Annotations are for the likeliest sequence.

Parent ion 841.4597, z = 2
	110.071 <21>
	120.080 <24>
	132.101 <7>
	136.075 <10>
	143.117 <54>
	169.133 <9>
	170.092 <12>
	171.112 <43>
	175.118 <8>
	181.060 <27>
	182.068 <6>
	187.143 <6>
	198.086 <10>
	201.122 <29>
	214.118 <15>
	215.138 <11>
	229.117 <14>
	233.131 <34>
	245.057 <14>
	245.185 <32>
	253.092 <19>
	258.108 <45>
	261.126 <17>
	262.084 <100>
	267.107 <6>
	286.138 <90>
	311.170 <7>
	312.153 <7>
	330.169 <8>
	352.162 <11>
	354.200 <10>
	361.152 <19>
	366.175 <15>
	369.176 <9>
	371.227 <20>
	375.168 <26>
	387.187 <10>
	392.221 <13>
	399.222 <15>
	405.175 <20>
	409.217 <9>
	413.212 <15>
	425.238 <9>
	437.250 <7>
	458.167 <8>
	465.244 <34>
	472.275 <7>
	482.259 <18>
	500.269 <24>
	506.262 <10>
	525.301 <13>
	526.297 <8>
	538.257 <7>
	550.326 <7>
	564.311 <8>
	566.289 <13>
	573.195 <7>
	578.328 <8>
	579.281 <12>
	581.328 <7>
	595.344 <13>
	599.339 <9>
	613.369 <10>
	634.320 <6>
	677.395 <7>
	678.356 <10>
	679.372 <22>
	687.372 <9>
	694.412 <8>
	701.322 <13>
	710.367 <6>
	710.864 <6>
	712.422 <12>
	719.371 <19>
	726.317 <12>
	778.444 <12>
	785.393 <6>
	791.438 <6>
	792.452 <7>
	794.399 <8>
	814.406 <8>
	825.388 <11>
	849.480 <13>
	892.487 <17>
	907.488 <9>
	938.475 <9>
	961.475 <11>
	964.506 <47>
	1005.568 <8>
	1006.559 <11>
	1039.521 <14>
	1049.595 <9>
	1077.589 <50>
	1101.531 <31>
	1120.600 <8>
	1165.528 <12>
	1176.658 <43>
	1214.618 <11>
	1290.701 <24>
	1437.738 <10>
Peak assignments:
imm H: 110.07
y1: 132.10
a2: 143.12
b2: 171.11
y2: 245.19
b3: 286.14
internal VHD: 352.16
internal VNM(ox): 361.15
internal HDI: 366.18
a4: 371.23
internal NM(ox)L: 375.17
y3: 392.22
b4: 399.22
internal LVHD: 465.24
a5: 472.28
b5-H2O: 482.26
b5: 500.27
y4: 506.26
b6-H2O: 595.34
b7-H2O: 694.41
b13-H2O²⁺: 710.37
b13-NH3²⁺: 710.86
b7: 712.42
b13²⁺: 719.37
b8: 849.48
b9: 964.51
y9-CH4SO: 1005.57
a10: 1049.60
b10: 1077.59
b11: 1176.66
b12: 1290.70
b13: 1437.74
Likeliest peptide: GLDITLVHDIVNM(ox)LI
Estimated probability: 99%
Share of listed intensity explained: 44% | Protein: BPI fold-containing family A member 1 (BPIFA1, Q9NP55) | Location: 233-247 | Peptide ends: one end was not made by the enzyme | Order not shown by the fragments: G1-L2, L6-V7

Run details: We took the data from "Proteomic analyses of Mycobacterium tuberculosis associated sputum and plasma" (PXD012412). The study covers Mycobacterium tuberculosis and Homo sapiens. Experimental condition: extract: FASP tryptic digest. Digested with trypsin. The mass spectrometer used was Q Exactive, with HCD as the fragmentation method.